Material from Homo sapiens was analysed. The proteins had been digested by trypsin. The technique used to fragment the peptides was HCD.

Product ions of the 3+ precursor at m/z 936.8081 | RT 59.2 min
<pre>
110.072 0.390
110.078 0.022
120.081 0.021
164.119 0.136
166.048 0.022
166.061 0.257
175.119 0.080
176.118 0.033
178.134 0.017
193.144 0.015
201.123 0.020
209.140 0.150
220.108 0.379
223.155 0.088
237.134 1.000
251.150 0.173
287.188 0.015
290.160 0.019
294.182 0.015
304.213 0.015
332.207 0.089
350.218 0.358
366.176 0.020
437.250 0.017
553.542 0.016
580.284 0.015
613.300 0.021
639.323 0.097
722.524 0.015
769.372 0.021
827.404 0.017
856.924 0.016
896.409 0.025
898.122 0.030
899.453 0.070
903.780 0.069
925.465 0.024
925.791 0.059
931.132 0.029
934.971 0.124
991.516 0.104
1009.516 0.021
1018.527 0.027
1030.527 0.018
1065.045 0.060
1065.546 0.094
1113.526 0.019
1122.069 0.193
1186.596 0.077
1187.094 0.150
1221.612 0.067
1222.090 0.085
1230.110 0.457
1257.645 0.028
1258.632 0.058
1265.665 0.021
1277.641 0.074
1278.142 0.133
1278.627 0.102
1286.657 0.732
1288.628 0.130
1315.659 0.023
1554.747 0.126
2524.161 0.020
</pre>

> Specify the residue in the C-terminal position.
R, that is, arginine.

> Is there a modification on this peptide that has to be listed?
No modifications to list.

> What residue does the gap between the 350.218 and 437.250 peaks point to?
The interval measures 87.032 and matches serine (S), residue mass 87.032.

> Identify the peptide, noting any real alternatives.
#1 VHLSENFLASRPAETFLQEMYGLR [99%]

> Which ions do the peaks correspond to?
Imm-H at 110.07 | Imm-F at 120.08 | y1 at 175.12 | int(LS) at 201.12 | a2 at 209.14 | int(HL-CO) at 223.16 | b2 at 237.13 | int(HL) at 251.15 | b3-H2O at 332.21 | b3 at 350.22 | b4 at 437.25 | y5 at 639.32 | y13-NH3 2+ at 769.37 | b7 at 827.40 | y15 2+ at 899.45 | p-NH3 3+ at 931.13 | y16 2+ at 934.97 | y17 2+ at 991.52 | y8 at 1009.52 | y18 2+ at 1065.05 | y18 2+ 13C at 1065.55 | y19 2+ at 1122.07 | y20 2+ at 1186.60 | y20 2+ 13C at 1187.09 | y21 2+ at 1230.11 | y10 at 1257.65 | y22-H2O 2+ at 1277.64 | y22-NH3 2+ at 1278.14 | y22 2+ at 1286.66 | y13 at 1554.75

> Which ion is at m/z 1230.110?
Ion y21 2+ is the peak at m/z 1230.110: the last 21 residues (SENFLASRPAETFLQEMYGLR), charge 2+.

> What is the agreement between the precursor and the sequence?
The computed m/z is 936.8094; the error is therefore -1.4 ppm.